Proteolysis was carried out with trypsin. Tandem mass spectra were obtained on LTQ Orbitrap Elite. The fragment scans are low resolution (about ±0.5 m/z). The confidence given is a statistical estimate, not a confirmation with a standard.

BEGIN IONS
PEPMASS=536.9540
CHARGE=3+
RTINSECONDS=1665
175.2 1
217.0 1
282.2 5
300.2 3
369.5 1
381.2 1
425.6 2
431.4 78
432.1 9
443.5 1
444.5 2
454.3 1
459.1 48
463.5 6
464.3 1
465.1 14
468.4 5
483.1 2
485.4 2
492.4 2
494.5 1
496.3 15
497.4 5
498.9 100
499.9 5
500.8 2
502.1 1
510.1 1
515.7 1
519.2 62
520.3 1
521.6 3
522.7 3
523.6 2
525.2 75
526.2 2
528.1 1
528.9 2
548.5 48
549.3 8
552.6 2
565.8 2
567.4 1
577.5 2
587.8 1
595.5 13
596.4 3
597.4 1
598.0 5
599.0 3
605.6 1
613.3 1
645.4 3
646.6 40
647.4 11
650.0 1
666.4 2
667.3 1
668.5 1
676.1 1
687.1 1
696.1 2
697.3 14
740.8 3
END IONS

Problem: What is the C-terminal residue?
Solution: R = arginine.

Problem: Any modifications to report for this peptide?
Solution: No, there is none to report.

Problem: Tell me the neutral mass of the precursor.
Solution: Neutral mass: 1607.840 Da; formula: (m/z − 1.00728) × 3.

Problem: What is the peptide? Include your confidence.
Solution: ESTPVVAHSQLVWR
How sure: 99%
Other candidates: none in contention

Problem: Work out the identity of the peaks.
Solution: 498.9 y_8(2+), 431.4 y_11(3+), 519.2 b_10(2+), 548.5 y_9(2+), 646.6 y_11(2+), 496.3 b_5-H2O, 465.1 y_12(3+), 697.3 y_12(2+), 595.5 b_6-H2O, 463.5 y_7(2+), 497.4 b_5-H2O isotope, 598.0 y_10(2+), 300.2 b_3-H2O, 740.8 y_13(2+), 596.4 b_6-H2O isotope

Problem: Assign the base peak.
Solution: m/z 498.9 is assigned as y_8(2+), that is, the last 8 residues (AHSQLVWR), charge 2+.

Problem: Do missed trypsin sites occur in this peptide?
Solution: Missed cleavages: none.